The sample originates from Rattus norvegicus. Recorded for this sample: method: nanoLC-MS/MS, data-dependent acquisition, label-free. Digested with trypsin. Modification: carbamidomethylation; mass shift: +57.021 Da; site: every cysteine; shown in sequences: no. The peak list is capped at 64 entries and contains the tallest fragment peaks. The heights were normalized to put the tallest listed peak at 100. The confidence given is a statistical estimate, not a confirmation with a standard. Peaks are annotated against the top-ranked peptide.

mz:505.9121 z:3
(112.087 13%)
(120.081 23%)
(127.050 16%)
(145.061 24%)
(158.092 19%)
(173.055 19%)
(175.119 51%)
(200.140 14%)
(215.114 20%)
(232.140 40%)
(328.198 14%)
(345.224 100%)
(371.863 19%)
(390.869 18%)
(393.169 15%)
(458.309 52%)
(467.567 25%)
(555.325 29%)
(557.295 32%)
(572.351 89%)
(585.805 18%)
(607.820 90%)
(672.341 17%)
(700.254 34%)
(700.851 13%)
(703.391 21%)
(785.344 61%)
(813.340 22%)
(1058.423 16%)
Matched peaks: -
Candidate: unidentified